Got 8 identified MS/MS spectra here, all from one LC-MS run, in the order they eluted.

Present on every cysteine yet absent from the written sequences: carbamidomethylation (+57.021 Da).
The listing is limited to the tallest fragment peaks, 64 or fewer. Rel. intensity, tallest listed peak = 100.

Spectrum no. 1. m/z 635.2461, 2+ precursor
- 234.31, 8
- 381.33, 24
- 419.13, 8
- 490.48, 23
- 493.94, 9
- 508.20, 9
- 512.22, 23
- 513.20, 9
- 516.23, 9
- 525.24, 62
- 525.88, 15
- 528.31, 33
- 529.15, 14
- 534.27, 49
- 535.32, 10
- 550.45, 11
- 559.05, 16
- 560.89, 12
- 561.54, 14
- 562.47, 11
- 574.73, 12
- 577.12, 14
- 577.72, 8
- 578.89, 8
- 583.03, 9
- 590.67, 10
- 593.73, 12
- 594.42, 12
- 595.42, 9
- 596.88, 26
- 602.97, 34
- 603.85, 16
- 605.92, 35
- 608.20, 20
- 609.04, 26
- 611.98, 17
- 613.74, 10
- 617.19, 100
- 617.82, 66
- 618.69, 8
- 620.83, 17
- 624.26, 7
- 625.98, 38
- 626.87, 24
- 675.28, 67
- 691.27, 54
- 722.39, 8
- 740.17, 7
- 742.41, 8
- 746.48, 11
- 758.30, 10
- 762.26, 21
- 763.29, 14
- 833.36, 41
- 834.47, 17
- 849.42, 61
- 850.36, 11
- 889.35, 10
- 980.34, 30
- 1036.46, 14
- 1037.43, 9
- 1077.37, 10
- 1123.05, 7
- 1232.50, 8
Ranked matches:
1. DSSM(+15.99)SAYMM(+15.99)SK - very likely
Mods: oxidation on M4 and oxidation on M9 | Bond coverage: 8 of 10 | Protein's organism: Trypanosoma brucei | Precursor neutral mass: 1268.478 Da
Ion assignments:
- 234.31, 8 (?)
- 381.33, 24 (?)
- 419.13, 8 (b4-H2O)
- 490.48, 23 (?)
- 493.94, 9 (?)
- 508.20, 9 (?)
- 512.22, 23 (y4)
- 513.20, 9 (y4 M+1)
- 516.23, 9 (?)
- 525.24, 62 (y9-H2O^2)
- 525.88, 15 (?)
- 528.31, 33 (?)
- 529.15, 14 (?)
- 534.27, 49 (y9^2)
- 535.32, 10 (?)
- 550.45, 11 (?)
- 559.05, 16 (?)
- 560.89, 12 (?)
- 561.54, 14 (?)
- 562.47, 11 (?)
- 574.73, 12 (?)
- 577.12, 14 (b6-H2O)
- 577.72, 8 (y10^2)
- 578.89, 8 (?)
- 583.03, 9 (?)
- 590.67, 10 (?)
- 593.73, 12 (?)
- 594.42, 12 (?)
- 595.42, 9 (?)
- 596.88, 26 (?)
- 602.97, 34 (?)
- 603.85, 16 (?)
- 605.92, 35 (?)
- 608.20, 20 (?)
- 609.04, 26 (?)
- 611.98, 17 (?)
- 613.74, 10 (?)
- 617.19, 100 (?)
- 617.82, 66 (?)
- 618.69, 8 (?)
- 620.83, 17 (?)
- 624.26, 7 (?)
- 625.98, 38 (parent-H2O^2)
- 626.87, 24 (?)
- 675.28, 67 (y5)
- 691.27, 54 (?)
- 722.39, 8 (?)
- 740.17, 7 (b7-H2O)
- 742.41, 8 (?)
- 746.48, 11 (?)
- 758.30, 10 (b7)
- 762.26, 21 (?)
- 763.29, 14 (?)
- 833.36, 41 (y7)
- 834.47, 17 (y7 M+1)
- 849.42, 61 (?)
- 850.36, 11 (?)
- 889.35, 10 (b8)
- 980.34, 30 (y8)
- 1036.46, 14 (b9)
- 1037.43, 9 (b9 M+1)
- 1077.37, 10 (?)
- 1123.05, 7 (?)
- 1232.50, 8 (?)

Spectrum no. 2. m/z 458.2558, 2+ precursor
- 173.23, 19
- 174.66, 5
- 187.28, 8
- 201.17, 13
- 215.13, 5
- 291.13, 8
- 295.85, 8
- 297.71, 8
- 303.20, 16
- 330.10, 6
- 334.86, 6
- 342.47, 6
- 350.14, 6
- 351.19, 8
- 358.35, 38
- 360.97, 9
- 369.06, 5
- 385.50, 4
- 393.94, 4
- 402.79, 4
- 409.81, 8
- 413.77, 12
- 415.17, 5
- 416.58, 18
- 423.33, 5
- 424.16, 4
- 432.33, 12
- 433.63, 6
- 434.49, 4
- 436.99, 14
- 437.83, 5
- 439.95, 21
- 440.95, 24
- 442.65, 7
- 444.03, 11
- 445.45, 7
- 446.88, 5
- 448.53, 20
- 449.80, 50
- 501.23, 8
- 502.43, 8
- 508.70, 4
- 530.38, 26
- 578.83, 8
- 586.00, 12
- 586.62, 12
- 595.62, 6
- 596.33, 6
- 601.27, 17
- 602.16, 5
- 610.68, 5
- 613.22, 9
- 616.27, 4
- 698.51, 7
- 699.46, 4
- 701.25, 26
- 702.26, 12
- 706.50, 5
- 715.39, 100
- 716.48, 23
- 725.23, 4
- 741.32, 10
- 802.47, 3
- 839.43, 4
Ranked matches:
1. SLNANLQR - near certain
Mods: none | Bond coverage: 5 of 7 | Protein's organism: Trypanosoma brucei | Precursor neutral mass: 914.497 Da
Ion assignments:
- 173.23, 19 (a2)
- 174.66, 5 (?)
- 187.28, 8 (?)
- 201.17, 13 (b2)
- 215.13, 5 (?)
- 291.13, 8 (?)
- 295.85, 8 (?)
- 297.71, 8 (?)
- 303.20, 16 (y2)
- 330.10, 6 (?)
- 334.86, 6 (?)
- 342.47, 6 (?)
- 350.14, 6 (?)
- 351.19, 8 (?)
- 358.35, 38 (y6^2)
- 360.97, 9 (?)
- 369.06, 5 (?)
- 385.50, 4 (?)
- 393.94, 4 (?)
- 402.79, 4 (?)
- 409.81, 8 (?)
- 413.77, 12 (?)
- 415.17, 5 (?)
- 416.58, 18 (?)
- 423.33, 5 (?)
- 424.16, 4 (?)
- 432.33, 12 (?)
- 433.63, 6 (?)
- 434.49, 4 (?)
- 436.99, 14 (?)
- 437.83, 5 (?)
- 439.95, 21 (?)
- 440.95, 24 (?)
- 442.65, 7 (?)
- 444.03, 11 (?)
- 445.45, 7 (?)
- 446.88, 5 (?)
- 448.53, 20 (?)
- 449.80, 50 (?)
- 501.23, 8 (?)
- 502.43, 8 (?)
- 508.70, 4 (?)
- 530.38, 26 (y4)
- 578.83, 8 (?)
- 586.00, 12 (?)
- 586.62, 12 (?)
- 595.62, 6 (?)
- 596.33, 6 (b6-NH3)
- 601.27, 17 (y5)
- 602.16, 5 (y5 M+1)
- 610.68, 5 (?)
- 613.22, 9 (b6)
- 616.27, 4 (?)
- 698.51, 7 (?)
- 699.46, 4 (?)
- 701.25, 26 (?)
- 702.26, 12 (?)
- 706.50, 5 (?)
- 715.39, 100 (y6)
- 716.48, 23 (y6 M+1)
- 725.23, 4 (?)
- 741.32, 10 (b7)
- 802.47, 3 (?)
- 839.43, 4 (?)

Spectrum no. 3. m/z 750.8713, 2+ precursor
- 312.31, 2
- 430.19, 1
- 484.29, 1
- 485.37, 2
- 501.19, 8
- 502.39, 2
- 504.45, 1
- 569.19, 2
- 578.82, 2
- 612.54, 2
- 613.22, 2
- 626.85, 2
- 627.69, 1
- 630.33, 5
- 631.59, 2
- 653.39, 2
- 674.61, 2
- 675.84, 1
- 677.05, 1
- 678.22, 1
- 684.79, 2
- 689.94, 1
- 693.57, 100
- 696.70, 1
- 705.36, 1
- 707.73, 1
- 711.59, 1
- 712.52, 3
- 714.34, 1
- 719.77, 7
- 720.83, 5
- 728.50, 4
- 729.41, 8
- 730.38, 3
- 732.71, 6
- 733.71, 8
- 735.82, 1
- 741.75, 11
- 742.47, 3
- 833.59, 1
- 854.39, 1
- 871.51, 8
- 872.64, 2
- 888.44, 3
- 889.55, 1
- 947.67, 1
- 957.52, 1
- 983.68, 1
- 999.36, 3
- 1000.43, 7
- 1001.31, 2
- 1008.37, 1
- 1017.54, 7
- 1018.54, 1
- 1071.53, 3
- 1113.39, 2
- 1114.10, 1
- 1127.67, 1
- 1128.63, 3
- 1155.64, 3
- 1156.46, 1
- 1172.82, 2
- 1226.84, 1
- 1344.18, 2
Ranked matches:
1. DVLREEEEATGPR - near certain
Mods: none | Bond coverage: 6 of 12 | Precursor neutral mass: 1499.728 Da
Ion assignments:
- 312.31, 2 (?)
- 430.19, 1 (?)
- 484.29, 1 (?)
- 485.37, 2 (?)
- 501.19, 8 (y5)
- 502.39, 2 (y5 M+1)
- 504.45, 1 (?)
- 569.19, 2 (?)
- 578.82, 2 (?)
- 612.54, 2 (?)
- 613.22, 2 (?)
- 626.85, 2 (?)
- 627.69, 1 (?)
- 630.33, 5 (y6)
- 631.59, 2 (?)
- 653.39, 2 (?)
- 674.61, 2 (?)
- 675.84, 1 (?)
- 677.05, 1 (?)
- 678.22, 1 (?)
- 684.79, 2 (?)
- 689.94, 1 (?)
- 693.57, 100 (y12^2)
- 696.70, 1 (?)
- 705.36, 1 (?)
- 707.73, 1 (?)
- 711.59, 1 (?)
- 712.52, 3 (?)
- 714.34, 1 (?)
- 719.77, 7 (?)
- 720.83, 5 (?)
- 728.50, 4 (?)
- 729.41, 8 (?)
- 730.38, 3 (?)
- 732.71, 6 (?)
- 733.71, 8 (?)
- 735.82, 1 (?)
- 741.75, 11 (parent-H2O^2)
- 742.47, 3 (?)
- 833.59, 1 (?)
- 854.39, 1 (?)
- 871.51, 8 (b7)
- 872.64, 2 (b7 M+1)
- 888.44, 3 (y8)
- 889.55, 1 (y8 M+1)
- 947.67, 1 (?)
- 957.52, 1 (?)
- 983.68, 1 (?)
- 999.36, 3 (y9-H2O)
- 1000.43, 7 (?)
- 1001.31, 2 (?)
- 1008.37, 1 (?)
- 1017.54, 7 (y9)
- 1018.54, 1 (y9 M+1)
- 1071.53, 3 (b9)
- 1113.39, 2 (?)
- 1114.10, 1 (?)
- 1127.67, 1 (?)
- 1128.63, 3 (?)
- 1155.64, 3 (?)
- 1156.46, 1 (?)
- 1172.82, 2 (?)
- 1226.84, 1 (?)
- 1344.18, 2 (?)

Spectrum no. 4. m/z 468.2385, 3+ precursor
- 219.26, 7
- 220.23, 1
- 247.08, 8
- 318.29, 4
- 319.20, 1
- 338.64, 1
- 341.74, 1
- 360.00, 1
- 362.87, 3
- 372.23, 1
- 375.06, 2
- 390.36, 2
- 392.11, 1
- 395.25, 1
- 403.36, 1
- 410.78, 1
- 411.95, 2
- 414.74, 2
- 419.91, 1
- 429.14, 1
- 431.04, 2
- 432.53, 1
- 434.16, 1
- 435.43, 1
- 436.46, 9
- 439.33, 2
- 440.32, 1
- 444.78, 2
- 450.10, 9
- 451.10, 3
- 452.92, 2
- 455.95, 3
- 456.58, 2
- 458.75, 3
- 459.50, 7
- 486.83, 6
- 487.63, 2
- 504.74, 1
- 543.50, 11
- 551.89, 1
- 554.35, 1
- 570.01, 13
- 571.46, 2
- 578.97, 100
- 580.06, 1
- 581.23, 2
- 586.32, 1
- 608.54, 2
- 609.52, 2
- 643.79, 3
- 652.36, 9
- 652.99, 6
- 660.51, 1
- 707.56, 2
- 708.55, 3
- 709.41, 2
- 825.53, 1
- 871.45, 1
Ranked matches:
1. VFALTGTDEHGQK - very likely
Mods: none | Bond coverage: 5 of 12 | Protein's organism: Trypanosoma brucei | Precursor neutral mass: 1401.694 Da
Ion assignments:
- 219.26, 7 (a2)
- 220.23, 1 (?)
- 247.08, 8 (b2)
- 318.29, 4 (b3)
- 319.20, 1 (?)
- 338.64, 1 (?)
- 341.74, 1 (?)
- 360.00, 1 (?)
- 362.87, 3 (?)
- 372.23, 1 (?)
- 375.06, 2 (?)
- 390.36, 2 (?)
- 392.11, 1 (?)
- 395.25, 1 (?)
- 403.36, 1 (?)
- 410.78, 1 (?)
- 411.95, 2 (?)
- 414.74, 2 (?)
- 419.91, 1 (?)
- 429.14, 1 (?)
- 431.04, 2 (?)
- 432.53, 1 (?)
- 434.16, 1 (?)
- 435.43, 1 (?)
- 436.46, 9 (y8^2)
- 439.33, 2 (?)
- 440.32, 1 (?)
- 444.78, 2 (?)
- 450.10, 9 (?)
- 451.10, 3 (?)
- 452.92, 2 (?)
- 455.95, 3 (?)
- 456.58, 2 (?)
- 458.75, 3 (b9-H2O^2)
- 459.50, 7 (?)
- 486.83, 6 (y9^2)
- 487.63, 2 (?)
- 504.74, 1 (?)
- 543.50, 11 (y10^2)
- 551.89, 1 (?)
- 554.35, 1 (?)
- 570.01, 13 (y11-H2O^2)
- 571.46, 2 (?)
- 578.97, 100 (y11^2)
- 580.06, 1 (?)
- 581.23, 2 (y5-NH3)
- 586.32, 1 (?)
- 608.54, 2 (?)
- 609.52, 2 (?)
- 643.79, 3 (?)
- 652.36, 9 (y12^2)
- 652.99, 6 (?)
- 660.51, 1 (?)
- 707.56, 2 (?)
- 708.55, 3 (?)
- 709.41, 2 (?)
- 825.53, 1 (?)
- 871.45, 1 (?)

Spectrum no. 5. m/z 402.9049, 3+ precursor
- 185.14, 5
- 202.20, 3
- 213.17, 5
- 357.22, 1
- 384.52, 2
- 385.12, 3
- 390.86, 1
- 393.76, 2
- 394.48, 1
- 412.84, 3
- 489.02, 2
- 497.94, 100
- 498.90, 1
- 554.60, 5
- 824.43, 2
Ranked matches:
1. VIGLPTSQHVR - very likely
Mods: none | Bond coverage: 3 of 10 | Precursor neutral mass: 1205.693 Da
Ion assignments:
- 185.14, 5 (a2)
- 202.20, 3 (?)
- 213.17, 5 (b2)
- 357.22, 1 (?)
- 384.52, 2 (?)
- 385.12, 3 (?)
- 390.86, 1 (?)
- 393.76, 2 (?)
- 394.48, 1 (?)
- 412.84, 3 (y7^2)
- 489.02, 2 (y9-H2O^2)
- 497.94, 100 (y9^2)
- 498.90, 1 (?)
- 554.60, 5 (y10^2)
- 824.43, 2 (y7)

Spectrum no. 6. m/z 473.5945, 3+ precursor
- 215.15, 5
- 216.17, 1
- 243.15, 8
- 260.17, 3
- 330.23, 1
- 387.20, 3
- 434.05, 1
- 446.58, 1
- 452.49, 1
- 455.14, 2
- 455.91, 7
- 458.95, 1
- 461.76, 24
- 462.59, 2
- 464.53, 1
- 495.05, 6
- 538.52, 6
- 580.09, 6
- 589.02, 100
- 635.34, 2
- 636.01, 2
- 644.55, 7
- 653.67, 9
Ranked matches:
1. LETSPFIEQAKR - very likely
Mods: none | Bond coverage: 4 of 11 | Protein's organism: Trypanosoma brucei | Precursor neutral mass: 1417.762 Da
Ion assignments:
- 215.15, 5 (a2)
- 216.17, 1 (?)
- 243.15, 8 (b2)
- 260.17, 3 (?)
- 330.23, 1 (?)
- 387.20, 3 (?)
- 434.05, 1 (?)
- 446.58, 1 (?)
- 452.49, 1 (?)
- 455.14, 2 (?)
- 455.91, 7 (?)
- 458.95, 1 (?)
- 461.76, 24 (?)
- 462.59, 2 (?)
- 464.53, 1 (?)
- 495.05, 6 (y8^2)
- 538.52, 6 (y9^2)
- 580.09, 6 (?)
- 589.02, 100 (y10^2)
- 635.34, 2 (?)
- 636.01, 2 (?)
- 644.55, 7 (?)
- 653.67, 9 (y11^2)

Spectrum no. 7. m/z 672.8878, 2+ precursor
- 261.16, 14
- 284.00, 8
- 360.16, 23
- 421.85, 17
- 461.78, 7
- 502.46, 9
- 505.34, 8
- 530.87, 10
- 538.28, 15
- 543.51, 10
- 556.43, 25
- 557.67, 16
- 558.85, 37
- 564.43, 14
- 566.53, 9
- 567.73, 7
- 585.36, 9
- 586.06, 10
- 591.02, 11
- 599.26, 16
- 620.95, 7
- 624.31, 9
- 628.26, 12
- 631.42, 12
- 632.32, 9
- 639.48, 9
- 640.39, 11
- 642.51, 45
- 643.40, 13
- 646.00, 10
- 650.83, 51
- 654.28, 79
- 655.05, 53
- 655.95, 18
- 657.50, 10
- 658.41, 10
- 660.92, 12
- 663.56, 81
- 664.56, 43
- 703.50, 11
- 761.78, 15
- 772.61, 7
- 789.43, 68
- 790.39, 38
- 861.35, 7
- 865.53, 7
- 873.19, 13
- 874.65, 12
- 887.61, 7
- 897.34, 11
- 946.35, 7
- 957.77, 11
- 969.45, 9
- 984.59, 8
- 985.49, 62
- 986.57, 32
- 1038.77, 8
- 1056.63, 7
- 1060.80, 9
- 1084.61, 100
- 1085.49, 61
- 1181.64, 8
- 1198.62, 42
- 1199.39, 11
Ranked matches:
1. RVLSGEFPVVNK - very likely
Mods: none | Bond coverage: 5 of 11 | Protein's organism: Trypanosoma brucei | Precursor neutral mass: 1343.761 Da
Ion assignments:
- 261.16, 14 (y2)
- 284.00, 8 (?)
- 360.16, 23 (y3)
- 421.85, 17 (?)
- 461.78, 7 (?)
- 502.46, 9 (?)
- 505.34, 8 (?)
- 530.87, 10 (?)
- 538.28, 15 (y5-H2O)
- 543.51, 10 (?)
- 556.43, 25 (y5)
- 557.67, 16 (?)
- 558.85, 37 (?)
- 564.43, 14 (?)
- 566.53, 9 (?)
- 567.73, 7 (?)
- 585.36, 9 (?)
- 586.06, 10 (?)
- 591.02, 11 (?)
- 599.26, 16 (?)
- 620.95, 7 (?)
- 624.31, 9 (b6-H2O)
- 628.26, 12 (?)
- 631.42, 12 (?)
- 632.32, 9 (?)
- 639.48, 9 (?)
- 640.39, 11 (?)
- 642.51, 45 (?)
- 643.40, 13 (?)
- 646.00, 10 (?)
- 650.83, 51 (?)
- 654.28, 79 (?)
- 655.05, 53 (?)
- 655.95, 18 (?)
- 657.50, 10 (?)
- 658.41, 10 (?)
- 660.92, 12 (?)
- 663.56, 81 (parent-H2O^2)
- 664.56, 43 (?)
- 703.50, 11 (y6)
- 761.78, 15 (?)
- 772.61, 7 (?)
- 789.43, 68 (b7)
- 790.39, 38 (b7 M+1)
- 861.35, 7 (?)
- 865.53, 7 (?)
- 873.19, 13 (?)
- 874.65, 12 (?)
- 887.61, 7 (?)
- 897.34, 11 (?)
- 946.35, 7 (?)
- 957.77, 11 (?)
- 969.45, 9 (?)
- 984.59, 8 (?)
- 985.49, 62 (b9)
- 986.57, 32 (b9 M+1)
- 1038.77, 8 (?)
- 1056.63, 7 (a10)
- 1060.80, 9 (?)
- 1084.61, 100 (b10)
- 1085.49, 61 (b10 M+1)
- 1181.64, 8 (b11-NH3)
- 1198.62, 42 (b11)
- 1199.39, 11 (?)

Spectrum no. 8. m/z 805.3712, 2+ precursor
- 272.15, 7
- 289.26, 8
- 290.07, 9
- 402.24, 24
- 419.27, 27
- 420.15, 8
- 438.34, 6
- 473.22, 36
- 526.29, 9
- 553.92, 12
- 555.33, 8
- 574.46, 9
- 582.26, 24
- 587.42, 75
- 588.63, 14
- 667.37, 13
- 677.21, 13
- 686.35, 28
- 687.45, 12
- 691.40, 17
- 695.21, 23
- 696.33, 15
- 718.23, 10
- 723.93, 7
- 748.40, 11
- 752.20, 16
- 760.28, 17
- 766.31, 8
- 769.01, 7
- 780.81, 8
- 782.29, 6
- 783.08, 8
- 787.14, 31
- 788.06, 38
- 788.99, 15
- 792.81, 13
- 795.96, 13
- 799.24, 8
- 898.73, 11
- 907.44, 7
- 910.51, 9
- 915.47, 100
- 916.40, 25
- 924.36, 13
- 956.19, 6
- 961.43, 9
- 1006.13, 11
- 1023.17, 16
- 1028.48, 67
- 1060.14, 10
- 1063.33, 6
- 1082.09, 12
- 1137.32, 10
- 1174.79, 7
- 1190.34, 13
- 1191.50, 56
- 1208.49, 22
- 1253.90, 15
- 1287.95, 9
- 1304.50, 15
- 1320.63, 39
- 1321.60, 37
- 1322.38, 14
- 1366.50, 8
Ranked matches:
1. CEEYINDVNALNR - near certain
Mods: only the fixed ones | Bond coverage: 9 of 12 | Precursor neutral mass: 1608.728 Da
Ion assignments:
- 272.15, 7 (?)
- 289.26, 8 (y2)
- 290.07, 9 (b2)
- 402.24, 24 (y3)
- 419.27, 27 (b3)
- 420.15, 8 (b3 M+1)
- 438.34, 6 (?)
- 473.22, 36 (y4)
- 526.29, 9 (?)
- 553.92, 12 (?)
- 555.33, 8 (?)
- 574.46, 9 (?)
- 582.26, 24 (b4)
- 587.42, 75 (y5)
- 588.63, 14 (?)
- 667.37, 13 (a5)
- 677.21, 13 (b5-H2O)
- 686.35, 28 (y6)
- 687.45, 12 (y6 M+1)
- 691.40, 17 (?)
- 695.21, 23 (b5)
- 696.33, 15 (?)
- 718.23, 10 (?)
- 723.93, 7 (?)
- 748.40, 11 (?)
- 752.20, 16 (?)
- 760.28, 17 (?)
- 766.31, 8 (?)
- 769.01, 7 (?)
- 780.81, 8 (?)
- 782.29, 6 (?)
- 783.08, 8 (?)
- 787.14, 31 (?)
- 788.06, 38 (?)
- 788.99, 15 (?)
- 792.81, 13 (?)
- 795.96, 13 (?)
- 799.24, 8 (?)
- 898.73, 11 (?)
- 907.44, 7 (b7-NH3)
- 910.51, 9 (?)
- 915.47, 100 (y8)
- 916.40, 25 (y8 M+1)
- 924.36, 13 (b7)
- 956.19, 6 (?)
- 961.43, 9 (?)
- 1006.13, 11 (?)
- 1023.17, 16 (?)
- 1028.48, 67 (y9)
- 1060.14, 10 (?)
- 1063.33, 6 (?)
- 1082.09, 12 (?)
- 1137.32, 10 (b9)
- 1174.79, 7 (?)
- 1190.34, 13 (b10-H2O)
- 1191.50, 56 (y10)
- 1208.49, 22 (b10)
- 1253.90, 15 (?)
- 1287.95, 9 (?)
- 1304.50, 15 (b11-NH3)
- 1320.63, 39 (y11)
- 1321.60, 37 (?)
- 1322.38, 14 (?)
- 1366.50, 8 (?)

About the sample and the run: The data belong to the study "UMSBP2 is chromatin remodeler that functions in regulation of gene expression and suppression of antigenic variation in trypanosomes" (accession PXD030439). Species of origin: Trypanosoma brucei. Sample conditions: material: cell lysate; treatment: affinity pull-down with TbUMSBP2 bait; extract: high-salt eluate, SDS-PAGE gel band, tryptic digest. Proteins were subjected to digestion with trypsin. Run on LTQ Orbitrap, fragmented with CID. The fragment scans are low resolution (about ±0.5 m/z).